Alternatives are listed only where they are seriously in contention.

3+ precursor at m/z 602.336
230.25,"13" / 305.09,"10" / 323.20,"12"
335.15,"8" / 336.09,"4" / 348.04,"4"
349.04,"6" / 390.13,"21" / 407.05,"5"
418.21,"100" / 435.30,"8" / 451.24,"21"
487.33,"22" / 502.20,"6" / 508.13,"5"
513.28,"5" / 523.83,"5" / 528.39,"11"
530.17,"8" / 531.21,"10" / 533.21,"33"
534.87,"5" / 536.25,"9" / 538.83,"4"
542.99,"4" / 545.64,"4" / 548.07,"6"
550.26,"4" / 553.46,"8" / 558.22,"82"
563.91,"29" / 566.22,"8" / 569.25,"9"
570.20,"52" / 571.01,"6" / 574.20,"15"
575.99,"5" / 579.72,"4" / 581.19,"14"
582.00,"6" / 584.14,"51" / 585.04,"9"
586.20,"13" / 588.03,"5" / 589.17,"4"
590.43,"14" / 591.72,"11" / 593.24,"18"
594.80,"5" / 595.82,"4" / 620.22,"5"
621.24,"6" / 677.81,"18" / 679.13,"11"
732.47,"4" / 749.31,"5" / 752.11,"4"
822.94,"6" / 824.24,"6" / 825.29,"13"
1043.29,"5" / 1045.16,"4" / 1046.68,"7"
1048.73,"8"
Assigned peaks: y1 451.24; y3 679.13; b4 752.11; b7²⁺ 528.39; b9²⁺ 621.24; b10²⁺ 677.81; b5-H2O²⁺ 418.21; b8²⁺ or y2 563.91
Proposed peptides: {"(+304.21)-VYNATSDADLK(+304.21)": "70%", "(+304.21)-IDNFSSGTDIK(+304.21)": "15%"}
Different peptides fit this precursor.

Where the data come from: Source species: Homo sapiens. Experimental condition: strain: THP-1; material: cells, anti-FLAG immunoprecipitate; treatment: anti-FLAG pull-down; mixed bait: parental, FLAG-KANSL2, FLAG-KANSL3, FLAG-KAT8. Proteolytic enzyme: trypsin. Data were collected with CID fragmentation on Orbitrap Fusion Lumos. The fragment scans are low resolution (about ±0.5 m/z).